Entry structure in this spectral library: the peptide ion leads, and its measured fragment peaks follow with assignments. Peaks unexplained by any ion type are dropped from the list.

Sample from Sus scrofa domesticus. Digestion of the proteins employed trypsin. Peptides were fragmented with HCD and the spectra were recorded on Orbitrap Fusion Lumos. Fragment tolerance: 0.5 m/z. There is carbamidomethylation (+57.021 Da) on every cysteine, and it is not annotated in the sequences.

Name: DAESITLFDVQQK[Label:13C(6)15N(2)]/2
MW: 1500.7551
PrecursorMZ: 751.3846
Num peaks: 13
155.1 24 y1
159.1 34 a2
187.2 45 b2
316.2 30 b3
385.1 47 b4-H2O
403.1 29 b4
625.1 35 y5
772.3 55 y6
773.3 35 y6 isotope
885.4 37 y7
986.4 100 y8
987.4 74 y8 isotope
1186.5 28 y10
Certainty: confident

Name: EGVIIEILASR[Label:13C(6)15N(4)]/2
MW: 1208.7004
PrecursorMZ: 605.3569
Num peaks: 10
169.0 34 b2-H2O
185.2 46 y1
187.1 32 b2
381.1 33 b4-H2O
494.3 25 b5-H2O
569.2 48 y5
698.3 57 y6
811.6 83 y7
812.5 31 y7 isotope
924.5 100 y8
Certainty: confident